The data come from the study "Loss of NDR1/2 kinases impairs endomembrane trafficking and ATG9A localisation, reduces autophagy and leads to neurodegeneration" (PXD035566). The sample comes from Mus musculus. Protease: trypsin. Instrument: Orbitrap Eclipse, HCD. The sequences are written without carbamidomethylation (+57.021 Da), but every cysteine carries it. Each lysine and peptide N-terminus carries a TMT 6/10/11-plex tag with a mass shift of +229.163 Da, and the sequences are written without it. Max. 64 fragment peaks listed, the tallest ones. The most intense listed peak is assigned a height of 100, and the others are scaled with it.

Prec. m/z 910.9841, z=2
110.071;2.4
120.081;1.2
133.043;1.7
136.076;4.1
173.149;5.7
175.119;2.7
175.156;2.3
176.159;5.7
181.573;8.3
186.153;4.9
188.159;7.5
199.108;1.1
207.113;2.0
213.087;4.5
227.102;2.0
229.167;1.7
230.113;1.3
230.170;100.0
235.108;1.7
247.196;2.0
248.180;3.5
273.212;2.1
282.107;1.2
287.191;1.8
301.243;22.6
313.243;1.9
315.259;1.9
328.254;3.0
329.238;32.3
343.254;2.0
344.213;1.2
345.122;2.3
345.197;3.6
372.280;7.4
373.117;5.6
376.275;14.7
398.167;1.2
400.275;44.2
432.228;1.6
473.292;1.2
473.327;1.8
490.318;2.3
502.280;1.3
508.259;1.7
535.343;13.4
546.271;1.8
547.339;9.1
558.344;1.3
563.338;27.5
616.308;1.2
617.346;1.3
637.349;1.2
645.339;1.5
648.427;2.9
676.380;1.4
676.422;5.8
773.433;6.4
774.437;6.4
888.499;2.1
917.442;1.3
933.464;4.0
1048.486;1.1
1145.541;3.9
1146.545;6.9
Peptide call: VAYLPDCPEGNK
P(correct): 0.99
Formula: C75[13C]8H131N17[15N]2O24S
Precursor mass error: -0.4 ppm
Matched intensity: 78%
Bonds covered: 11 of 11
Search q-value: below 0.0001
Organism: Mus musculus
Observed mass: 1819.954 Da
Order not shown by the fragments: none
Peak identities:
110.071;2.4 unassigned
120.081;1.2 unassigned
133.043;1.7 imm(C(cam))
136.076;4.1 imm(Y)
173.149;5.7 unassigned
175.119;2.7 unassigned
175.156;2.3 unassigned
176.159;5.7 unassigned
181.573;8.3 unassigned
186.153;4.9 unassigned
188.159;7.5 unassigned
199.108;1.1 int PE-CO
207.113;2.0 int AY-CO
213.087;4.5 int PD
227.102;2.0 int PE
229.167;1.7 unassigned
230.113;1.3 unassigned
230.170;100.0 intact tag
235.108;1.7 int AY
247.196;2.0 unassigned
248.180;3.5 unassigned
273.212;2.1 unassigned
282.107;1.2 unassigned
287.191;1.8 unassigned
301.243;22.6 a1+
313.243;1.9 unassigned
315.259;1.9 unassigned
328.254;3.0 unassigned
329.238;32.3 b1+
343.254;2.0 unassigned
344.213;1.2 unassigned
345.122;2.3 unassigned
345.197;3.6 unassigned
372.280;7.4 a2+
373.117;5.6 int PDC
376.275;14.7 y1+
398.167;1.2 int PEGN
400.275;44.2 b2+
432.228;1.6 unassigned
473.292;1.2 y2-NH3+
473.327;1.8 unassigned
490.318;2.3 y2+
502.280;1.3 unassigned
508.259;1.7 unassigned
535.343;13.4 a3+
546.271;1.8 unassigned
547.339;9.1 y3+
558.344;1.3 unassigned
563.338;27.5 b3+
616.308;1.2 unassigned
617.346;1.3 unassigned
637.349;1.2 unassigned
645.339;1.5 unassigned
648.427;2.9 a4+
676.380;1.4 y4+
676.422;5.8 b4+
773.433;6.4 y5+
774.437;6.4 y5+ M+1
888.499;2.1 b6+
917.442;1.3 unassigned
933.464;4.0 y6+
1048.486;1.1 y7+
1145.541;3.9 y8+
1146.545;6.9 unassigned